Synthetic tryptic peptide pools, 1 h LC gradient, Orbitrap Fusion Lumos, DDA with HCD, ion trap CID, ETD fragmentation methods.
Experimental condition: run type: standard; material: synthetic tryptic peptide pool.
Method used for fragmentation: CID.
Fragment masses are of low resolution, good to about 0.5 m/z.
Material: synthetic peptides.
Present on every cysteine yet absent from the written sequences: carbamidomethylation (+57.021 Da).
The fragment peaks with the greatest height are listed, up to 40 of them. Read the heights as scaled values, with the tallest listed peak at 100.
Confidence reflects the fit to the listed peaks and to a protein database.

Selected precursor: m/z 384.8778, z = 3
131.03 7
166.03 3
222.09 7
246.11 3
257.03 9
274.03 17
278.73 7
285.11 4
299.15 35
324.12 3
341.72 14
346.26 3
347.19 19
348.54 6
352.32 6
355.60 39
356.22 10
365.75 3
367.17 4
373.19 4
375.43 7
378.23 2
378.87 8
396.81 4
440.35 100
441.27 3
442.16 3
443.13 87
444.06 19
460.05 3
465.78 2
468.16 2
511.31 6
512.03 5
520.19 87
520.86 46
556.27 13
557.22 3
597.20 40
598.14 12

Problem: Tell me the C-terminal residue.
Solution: K = lysine.

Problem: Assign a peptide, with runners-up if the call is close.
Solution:
* LCSVHIPQAK 99%

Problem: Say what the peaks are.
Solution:
  346.26 y3
  443.13 y4
  556.27 y5
  278.73 y5^2
  396.81 y7^2
  440.35 y8^2
  520.19 y9^2
  274.03 b2
  460.05 b4
  597.20 b5
  299.15 b5^2
  355.60 b6^2
  468.16 b8^2
  246.11 a2
  347.19 y6^2 or y9^3
  444.06 y4 isotope
  557.22 y5 isotope
  598.14 b5 isotope

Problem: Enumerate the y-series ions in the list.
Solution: y3, y4, y5, y7, y8 and y9.

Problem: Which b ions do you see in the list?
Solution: b2, b4, b5, b6 and b8.

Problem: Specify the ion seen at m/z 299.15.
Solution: The identity of the m/z 299.15 peak is b5^2: the first 5 residues (LCSVH), charge 2+.

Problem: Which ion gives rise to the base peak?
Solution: For m/z 440.35, the assignment is y8^2: the last 8 residues (SVHIPQAK), charge 2+.